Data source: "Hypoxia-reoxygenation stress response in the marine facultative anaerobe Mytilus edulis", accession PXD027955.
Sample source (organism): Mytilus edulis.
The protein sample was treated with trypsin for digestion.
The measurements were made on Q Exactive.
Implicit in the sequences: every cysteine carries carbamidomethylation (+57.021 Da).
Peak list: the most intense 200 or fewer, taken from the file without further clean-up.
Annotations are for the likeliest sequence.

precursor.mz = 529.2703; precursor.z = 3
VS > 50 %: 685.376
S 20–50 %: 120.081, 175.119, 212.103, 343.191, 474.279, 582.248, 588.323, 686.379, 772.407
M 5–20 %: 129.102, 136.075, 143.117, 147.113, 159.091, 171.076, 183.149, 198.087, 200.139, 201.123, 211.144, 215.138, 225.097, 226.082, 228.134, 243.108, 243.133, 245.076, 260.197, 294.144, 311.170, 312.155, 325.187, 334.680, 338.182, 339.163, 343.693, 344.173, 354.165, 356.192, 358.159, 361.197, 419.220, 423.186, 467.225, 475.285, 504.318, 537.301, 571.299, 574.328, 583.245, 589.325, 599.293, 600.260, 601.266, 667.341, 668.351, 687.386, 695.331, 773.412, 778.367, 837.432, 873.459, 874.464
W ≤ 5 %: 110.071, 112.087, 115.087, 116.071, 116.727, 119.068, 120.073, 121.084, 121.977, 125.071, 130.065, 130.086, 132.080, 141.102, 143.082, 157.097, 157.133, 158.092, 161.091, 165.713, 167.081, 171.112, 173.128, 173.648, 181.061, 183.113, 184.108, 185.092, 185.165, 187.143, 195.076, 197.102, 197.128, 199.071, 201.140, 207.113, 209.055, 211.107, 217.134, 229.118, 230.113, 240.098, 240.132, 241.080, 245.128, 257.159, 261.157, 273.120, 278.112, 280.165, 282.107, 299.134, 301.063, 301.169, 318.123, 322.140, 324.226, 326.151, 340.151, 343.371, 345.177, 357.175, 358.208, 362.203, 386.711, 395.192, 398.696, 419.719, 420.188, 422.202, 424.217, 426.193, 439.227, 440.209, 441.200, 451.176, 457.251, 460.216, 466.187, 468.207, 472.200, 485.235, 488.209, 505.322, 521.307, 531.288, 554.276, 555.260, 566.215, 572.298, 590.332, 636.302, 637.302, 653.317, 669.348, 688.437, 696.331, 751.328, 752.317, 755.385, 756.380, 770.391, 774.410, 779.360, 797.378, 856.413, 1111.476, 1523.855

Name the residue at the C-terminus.
Arginine (R).

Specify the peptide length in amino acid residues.
Peptide length = 13 residues.

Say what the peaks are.
112.087 -> imm(R-NH3); 157.097 -> int SP-CO; 158.092 -> y(1)-NH3; 159.091 -> imm(W); 167.081 -> int SP-H2O; 175.119 -> y(1); 184.108 -> int PN-CO; 185.092 -> int SP; 187.143 -> int LT-CO; 197.128 -> int LT-H2O; 200.139 -> int NL-CO; 201.123 -> int DL-CO; 201.140 -> int NL-CO M+1; 212.103 -> int PN; 215.138 -> int LT; 225.097 -> b(2)-H2O; 226.082 -> b(2)-NH3; 228.134 -> int NL; 229.118 -> int DL; 243.108 -> b(2); 243.133 -> int LE; 245.076 -> int ED; 299.134 -> int SPN; 325.187 -> int PNL; 334.680 -> y(5)-NH3++; 338.182 -> b(3)-H2O; 339.163 -> b(3)-NH3; 340.151 -> int LED-H2O; 343.191 -> y(5)++; 343.693 -> y(5)++ M+1; 344.173 -> y(2)-NH3; 345.177 -> y(2)-NH3 M+1; 356.192 -> b(3); 357.175 -> int NLE; 358.159 -> int LED; 361.197 -> y(2); 362.203 -> y(2) M+1; 386.711 -> y(6)++; 457.251 -> y(3)-NH3; 467.225 -> b(4)-H2O; 468.207 -> b(4)-NH3; 472.200 -> int NLED; 474.279 -> y(3); 475.285 -> y(3) M+1; 485.235 -> b(4); 571.299 -> y(4)-NH3; 572.298 -> y(4)-NH3 M+1; 582.248 -> b(5)-H2O; 588.323 -> y(4); 589.325 -> y(4) M+1; 590.332 -> y(4) M+2; 600.260 -> b(5); 601.266 -> b(5) M+1; 668.351 -> y(5)-NH3; 669.348 -> y(5)-NH3 M+1; 685.376 -> y(5); 686.379 -> y(5) M+1; 687.386 -> y(5) M+2; 695.331 -> b(6)-H2O; 696.331 -> b(6)-H2O M+1; 755.385 -> y(6)-NH3; 772.407 -> y(6); 773.412 -> y(6) M+1; 774.410 -> y(6) M+2; 873.459 -> y(7); 874.464 -> y(7) M+1

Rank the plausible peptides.
QNLEDLTSPNLWR, 99%

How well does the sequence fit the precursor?
Theoretical m/z = 529.2705, thus error = -0.3 ppm.

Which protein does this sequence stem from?
AQP4 (MEDL_45164, A0A8S3TG22), residues 7 to 19.